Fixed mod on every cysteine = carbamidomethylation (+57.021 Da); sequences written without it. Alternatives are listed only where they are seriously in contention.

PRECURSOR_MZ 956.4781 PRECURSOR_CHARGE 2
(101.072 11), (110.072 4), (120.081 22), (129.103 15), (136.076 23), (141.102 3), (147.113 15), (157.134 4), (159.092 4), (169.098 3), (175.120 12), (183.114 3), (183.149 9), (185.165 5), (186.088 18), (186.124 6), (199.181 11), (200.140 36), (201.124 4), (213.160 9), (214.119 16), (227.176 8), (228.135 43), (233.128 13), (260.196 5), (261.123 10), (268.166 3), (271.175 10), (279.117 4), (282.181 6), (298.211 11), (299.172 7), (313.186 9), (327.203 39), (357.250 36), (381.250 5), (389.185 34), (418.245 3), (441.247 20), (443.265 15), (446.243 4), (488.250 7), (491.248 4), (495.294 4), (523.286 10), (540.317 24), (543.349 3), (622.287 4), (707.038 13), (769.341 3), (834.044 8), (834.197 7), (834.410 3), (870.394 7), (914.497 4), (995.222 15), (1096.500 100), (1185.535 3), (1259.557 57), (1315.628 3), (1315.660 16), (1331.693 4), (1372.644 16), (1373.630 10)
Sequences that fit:
  NLVNVIYPETFMTGGEK | near certain, 99%
Elemental formula: C86H134N20O27S; Mass error: -1.6 ppm; Bond coverage: 10 of 16; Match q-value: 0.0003; Taxon: Trypanosoma brucei
Identified fragments: {"147.113": "y1+ +K", "491.248": "y5+", "622.287": "y6+ +M", "870.394": "y8+ +TF", "1096.500": "y10+ +PE", "1259.557": "y11+ +Y", "1372.644": "y12+ +I", "228.135": "b2+ +NL", "327.203": "b3+ +V", "441.247": "b4+ +N", "540.317": "b5+ +V", "129.103": "y1-H2O+", "834.410": "y15-NH3++", "523.286": "b5-NH3+", "200.140": "a2+", "185.165": "int(LV-CO)", "186.124": "int(VN-CO)", "213.160": "int(LV)", "214.119": "int(VN)", "233.128": "int(YP-CO)", "261.123": "int(YP)", "279.117": "int(FM)", "313.186": "int(VNV)", "120.081": "imm. F", "136.076": "imm. Y"}

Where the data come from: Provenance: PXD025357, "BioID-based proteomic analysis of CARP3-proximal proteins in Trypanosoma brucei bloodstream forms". The sample was prepared from Trypanosoma brucei. The sample: material: cells; time: bloodstream form. Protein cleavage by trypsin. For these measurements the instrument was Q Exactive. Processing: isotope clusters collapsed and converted to charge 1; other peaks left as measured.